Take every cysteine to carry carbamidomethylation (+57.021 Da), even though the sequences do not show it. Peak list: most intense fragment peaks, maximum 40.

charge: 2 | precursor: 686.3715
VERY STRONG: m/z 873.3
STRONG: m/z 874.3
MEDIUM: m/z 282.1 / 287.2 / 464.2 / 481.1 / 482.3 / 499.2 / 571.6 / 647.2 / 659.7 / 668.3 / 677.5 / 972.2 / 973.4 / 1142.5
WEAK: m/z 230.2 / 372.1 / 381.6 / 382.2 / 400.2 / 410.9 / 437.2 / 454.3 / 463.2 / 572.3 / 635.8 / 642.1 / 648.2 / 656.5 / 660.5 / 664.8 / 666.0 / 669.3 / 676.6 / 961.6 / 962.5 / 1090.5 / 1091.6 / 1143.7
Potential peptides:
  TQGLVPEHVETR[+6.0201] 99%
Modified residues: a heavy SILAC label on R12; Mass error: +2.5 ppm; Bonds covered: 6 of 11; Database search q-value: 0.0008; Observed mass: 1370.728 Da; Residues the ladder does not order: T1-Q2, P6-E7, H8-E10, T11-R12
Interpreted peaks:
282.1 → y2
287.2 → b3
372.1 → a4
382.2 → b4-H2O
400.2 → b4
437.2 → y7^2+
481.1 → b5-H2O or b9^2+
499.2 → b5
647.2 → y5
648.2 → y5 13C
873.3 → y7
874.3 → y7 13C
972.2 → y8
973.4 → y8 13C
1090.5 → b10
1142.5 → y10
1143.7 → y10 13C

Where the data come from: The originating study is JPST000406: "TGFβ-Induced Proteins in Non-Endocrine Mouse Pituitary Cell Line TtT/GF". The specimen is from Mus musculus. Conditions of this sample: strain: TtT/GF; material: cultured cells; silac mix: vehicle (light) and TGFβ (heavy); fraction: fraction 8. Protease: trypsin. Which instrument? LTQ Orbitrap. Fragment masses are of low resolution, good to about 0.5 m/z.